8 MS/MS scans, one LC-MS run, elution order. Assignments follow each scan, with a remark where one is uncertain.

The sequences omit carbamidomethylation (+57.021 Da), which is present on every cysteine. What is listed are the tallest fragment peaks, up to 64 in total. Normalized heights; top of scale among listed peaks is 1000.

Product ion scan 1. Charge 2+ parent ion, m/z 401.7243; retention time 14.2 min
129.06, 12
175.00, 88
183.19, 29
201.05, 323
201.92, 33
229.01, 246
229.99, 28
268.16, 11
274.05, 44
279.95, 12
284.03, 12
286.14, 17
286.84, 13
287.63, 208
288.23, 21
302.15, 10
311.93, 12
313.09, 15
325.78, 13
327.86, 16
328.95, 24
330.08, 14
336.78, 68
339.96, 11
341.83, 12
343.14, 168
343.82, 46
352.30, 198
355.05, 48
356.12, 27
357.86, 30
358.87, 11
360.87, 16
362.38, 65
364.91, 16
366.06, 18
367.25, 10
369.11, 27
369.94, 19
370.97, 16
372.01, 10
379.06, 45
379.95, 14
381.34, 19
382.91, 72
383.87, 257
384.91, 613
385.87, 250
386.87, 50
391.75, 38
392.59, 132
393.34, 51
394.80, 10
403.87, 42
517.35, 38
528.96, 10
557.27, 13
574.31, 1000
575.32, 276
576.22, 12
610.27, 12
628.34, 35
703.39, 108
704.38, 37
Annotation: 175.00 (y1), 201.05 (a2), 229.01 (b2), 274.05 (y2), 287.63 (y5^2), 343.14 (y6-H2O^2), 352.30 (y6^2), 392.59 (precursor-H2O^2), 517.35 (y4), 574.31 (y5), 575.32 (y5 isotope), 628.34 (b6), 703.39 (y6), 704.38 (y6 isotope)
Proposed peptide: VEGDKVR (likely)

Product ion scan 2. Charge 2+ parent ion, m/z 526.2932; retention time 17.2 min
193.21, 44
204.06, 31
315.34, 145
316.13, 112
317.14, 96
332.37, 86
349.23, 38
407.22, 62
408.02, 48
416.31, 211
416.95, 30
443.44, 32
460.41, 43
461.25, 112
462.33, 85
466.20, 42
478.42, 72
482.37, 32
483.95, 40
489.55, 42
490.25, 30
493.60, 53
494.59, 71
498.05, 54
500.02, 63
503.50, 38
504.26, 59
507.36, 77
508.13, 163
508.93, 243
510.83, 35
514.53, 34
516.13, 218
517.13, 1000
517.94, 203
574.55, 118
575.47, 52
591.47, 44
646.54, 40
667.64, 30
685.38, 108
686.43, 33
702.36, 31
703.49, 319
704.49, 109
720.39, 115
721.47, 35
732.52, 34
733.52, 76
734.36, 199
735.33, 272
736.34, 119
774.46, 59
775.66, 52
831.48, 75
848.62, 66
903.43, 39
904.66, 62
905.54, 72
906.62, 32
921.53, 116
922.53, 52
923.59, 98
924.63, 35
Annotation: 193.21 (a2), 315.34 (y3-NH3), 332.37 (y3), 349.23 (b3), 460.41 (b4-H2O), 461.25 (y4 or b4-NH3), 478.42 (b4), 517.13 (precursor-H2O^2), 574.55 (y5), 575.47 (y5 isotope), 591.47 (b5), 685.38 (y6-H2O), 702.36 (b6-H2O), 703.49 (y6), 704.49 (y6 isotope), 720.39 (b6), 721.47 (b6 isotope), 848.62 (b7), 905.54 (b8), 906.62 (b8 isotope)
Proposed peptide: GYKEIEKGK (confident)

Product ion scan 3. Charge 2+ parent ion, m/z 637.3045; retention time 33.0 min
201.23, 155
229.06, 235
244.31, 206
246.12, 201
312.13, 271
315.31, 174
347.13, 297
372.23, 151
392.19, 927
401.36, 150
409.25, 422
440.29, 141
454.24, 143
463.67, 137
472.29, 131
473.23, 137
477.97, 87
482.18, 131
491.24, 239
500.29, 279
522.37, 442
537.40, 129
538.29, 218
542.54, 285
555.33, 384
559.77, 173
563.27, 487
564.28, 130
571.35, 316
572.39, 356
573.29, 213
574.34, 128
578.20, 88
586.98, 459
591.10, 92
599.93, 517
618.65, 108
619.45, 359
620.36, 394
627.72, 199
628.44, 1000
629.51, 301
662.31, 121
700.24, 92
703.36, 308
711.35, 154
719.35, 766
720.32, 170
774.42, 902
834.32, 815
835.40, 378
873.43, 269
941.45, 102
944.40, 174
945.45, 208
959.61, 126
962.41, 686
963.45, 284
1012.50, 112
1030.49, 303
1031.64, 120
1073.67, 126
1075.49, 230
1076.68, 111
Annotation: none made
Proposed peptide: none found

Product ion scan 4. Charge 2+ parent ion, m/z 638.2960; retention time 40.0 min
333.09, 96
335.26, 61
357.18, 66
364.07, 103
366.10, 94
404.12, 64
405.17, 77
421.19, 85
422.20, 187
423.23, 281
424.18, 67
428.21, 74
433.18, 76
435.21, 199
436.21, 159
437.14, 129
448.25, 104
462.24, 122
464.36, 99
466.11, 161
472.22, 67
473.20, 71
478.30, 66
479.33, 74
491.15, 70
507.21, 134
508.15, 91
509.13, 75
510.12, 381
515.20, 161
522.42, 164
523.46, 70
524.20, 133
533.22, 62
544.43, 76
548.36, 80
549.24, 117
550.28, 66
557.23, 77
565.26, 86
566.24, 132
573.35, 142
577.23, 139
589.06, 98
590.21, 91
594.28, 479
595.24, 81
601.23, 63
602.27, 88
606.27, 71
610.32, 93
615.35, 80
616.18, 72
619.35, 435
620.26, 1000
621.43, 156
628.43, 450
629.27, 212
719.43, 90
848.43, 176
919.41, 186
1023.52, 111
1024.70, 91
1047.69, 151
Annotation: 333.09 (y3), 357.18 (b3), 404.12 (y4), 428.21 (b4), 557.23 (b5), 573.35 (y5-NH3), 589.06 (y10^2), 719.43 (y6), 848.43 (y7), 919.41 (y8), 1047.69 (y9)
Proposed peptide: VEQAEEWAGEK (probable)

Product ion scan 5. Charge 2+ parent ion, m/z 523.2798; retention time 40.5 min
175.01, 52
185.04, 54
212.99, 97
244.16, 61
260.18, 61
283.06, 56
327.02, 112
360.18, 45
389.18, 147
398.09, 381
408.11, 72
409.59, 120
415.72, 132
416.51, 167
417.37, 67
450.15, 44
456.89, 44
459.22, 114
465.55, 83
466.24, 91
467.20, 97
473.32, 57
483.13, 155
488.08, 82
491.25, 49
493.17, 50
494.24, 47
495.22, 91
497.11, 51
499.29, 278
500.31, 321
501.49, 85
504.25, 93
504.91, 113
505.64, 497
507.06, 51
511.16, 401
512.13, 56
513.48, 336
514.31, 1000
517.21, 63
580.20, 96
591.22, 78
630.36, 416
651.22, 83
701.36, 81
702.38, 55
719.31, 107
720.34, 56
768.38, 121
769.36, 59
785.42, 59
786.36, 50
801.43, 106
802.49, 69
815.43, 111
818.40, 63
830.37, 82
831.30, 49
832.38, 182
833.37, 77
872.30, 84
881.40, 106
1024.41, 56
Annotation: 212.99 (b2-H2O), 260.18 (y2), 327.02 (b3-H2O), 389.18 (y3), 398.09 (b4-H2O), 459.22 (y8^2), 499.29 (y4-H2O), 511.16 (b5-H2O), 514.31 (precursor-H2O^2), 517.21 (y4), 630.36 (y5), 701.36 (y6), 768.38 (b7-H2O), 786.36 (b7), 815.43 (y7), 881.40 (b8-H2O)
Proposed peptide: ETNAIQEIK (confident)

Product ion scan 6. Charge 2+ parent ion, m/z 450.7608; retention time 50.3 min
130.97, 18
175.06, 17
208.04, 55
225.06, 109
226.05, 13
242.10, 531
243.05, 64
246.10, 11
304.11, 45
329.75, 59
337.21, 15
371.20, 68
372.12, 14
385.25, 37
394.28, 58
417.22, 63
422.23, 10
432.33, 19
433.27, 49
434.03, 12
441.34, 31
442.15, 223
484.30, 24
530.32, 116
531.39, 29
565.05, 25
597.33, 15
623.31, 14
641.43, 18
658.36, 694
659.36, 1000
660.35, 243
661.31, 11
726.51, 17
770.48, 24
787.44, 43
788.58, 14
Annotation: 175.06 (y1), 225.06 (b2-NH3), 242.10 (b2), 304.11 (y2), 371.20 (b3), 372.12 (b3 isotope), 385.25 (y6-H2O^2), 394.28 (y6^2), 417.22 (y3), 484.30 (b4), 530.32 (y4), 531.39 (y4 isotope), 597.33 (b5), 659.36 (y5), 660.35 (y5 isotope), 770.48 (y6-NH3), 787.44 (y6), 788.58 (y6 isotope)
Proposed peptide: IQELLER (probable)

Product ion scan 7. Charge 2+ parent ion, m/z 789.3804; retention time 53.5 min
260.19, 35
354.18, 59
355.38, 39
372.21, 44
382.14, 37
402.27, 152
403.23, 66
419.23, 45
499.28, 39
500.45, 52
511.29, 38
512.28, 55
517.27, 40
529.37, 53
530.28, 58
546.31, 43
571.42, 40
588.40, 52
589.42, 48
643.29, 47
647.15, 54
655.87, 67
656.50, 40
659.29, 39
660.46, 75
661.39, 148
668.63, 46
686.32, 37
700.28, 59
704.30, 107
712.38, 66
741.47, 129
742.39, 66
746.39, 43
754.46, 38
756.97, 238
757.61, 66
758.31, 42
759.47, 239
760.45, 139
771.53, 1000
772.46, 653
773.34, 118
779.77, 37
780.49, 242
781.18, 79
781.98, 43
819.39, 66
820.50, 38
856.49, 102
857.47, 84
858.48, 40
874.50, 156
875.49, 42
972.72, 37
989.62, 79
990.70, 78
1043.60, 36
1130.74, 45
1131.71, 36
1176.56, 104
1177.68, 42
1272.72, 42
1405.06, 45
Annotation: 402.27 (y3), 499.28 (y4-H2O), 517.27 (y4), 571.42 (b6-H2O), 655.87 (y11^2), 686.32 (b7-H2O), 704.30 (b7), 712.38 (y12^2), 741.47 (y6-H2O), 759.47 (y6), 760.45 (y6 isotope), 780.49 (precursor-H2O^2), 819.39 (b8), 820.50 (b8 isotope), 856.49 (y7-H2O), 874.50 (y7), 875.49 (y7 isotope), 989.62 (y8), 1176.56 (b11), 1177.68 (b11 isotope)
Proposed peptide: GPLYSADDIEDARR (confident)

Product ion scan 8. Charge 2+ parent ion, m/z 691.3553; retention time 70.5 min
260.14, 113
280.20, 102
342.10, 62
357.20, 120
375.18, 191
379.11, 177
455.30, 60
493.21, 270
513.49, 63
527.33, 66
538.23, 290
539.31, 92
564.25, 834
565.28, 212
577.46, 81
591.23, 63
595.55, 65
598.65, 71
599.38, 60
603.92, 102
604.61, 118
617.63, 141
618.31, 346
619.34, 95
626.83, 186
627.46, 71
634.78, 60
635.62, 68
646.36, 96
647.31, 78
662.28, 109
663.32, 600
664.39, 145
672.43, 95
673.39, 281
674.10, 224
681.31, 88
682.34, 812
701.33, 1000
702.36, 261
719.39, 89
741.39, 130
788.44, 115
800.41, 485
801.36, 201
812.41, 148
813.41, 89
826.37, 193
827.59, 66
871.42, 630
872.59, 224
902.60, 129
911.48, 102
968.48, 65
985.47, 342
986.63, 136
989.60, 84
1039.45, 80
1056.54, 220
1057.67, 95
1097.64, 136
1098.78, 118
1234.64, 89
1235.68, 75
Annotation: 260.14 (y2), 357.20 (y3-H2O), 375.18 (y3), 379.11 (b4-H2O), 493.21 (b5-H2O), 538.23 (y4), 539.31 (y4 isotope), 564.25 (b6-H2O), 626.83 (y11^2), 663.32 (b7-H2O), 664.39 (b7-H2O isotope), 681.31 (b7), 682.34 (precursor-H2O^2), 701.33 (y5), 702.36 (y5 isotope), 800.41 (y6), 801.36 (y6 isotope), 826.37 (b8-H2O), 871.42 (y7), 872.59 (y7 isotope), 968.48 (y8-NH3), 985.47 (y8), 986.63 (y8 isotope), 1039.45 (y9-NH3), 1056.54 (y9), 1057.67 (y9 isotope), 1234.64 (y11-H2O)
Proposed peptide: EPVANAVYYDIK (confident)

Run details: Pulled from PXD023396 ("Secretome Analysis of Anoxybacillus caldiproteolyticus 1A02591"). Sample origin: Thermaerobacillus caldiproteolyticus. Secreted proteases of a thermophilic deep-sea hydrothermal vent bacterium were surveyed to understand its role in organic nitrogen degradation. The strain was grown in casein medium and the culture supernatant proteome was analysed in a single run. Experimental condition: strain: 1A02591; material: culture supernatant (secretome); medium: casein medium (0.3% casein, 0.2% yeast extract, artificial seawater, pH 7.5); time: 12 h growth at 55°C; extract: TCA/acetone precipitated proteins, trypsin digest; genome: JAEILW000000000. The proteins had been digested by trypsin. Note that the data were acquired on LTQ Orbitrap Elite with CID fragmentation. Fragments were measured at unit resolution, so match them within 0.5 m/z.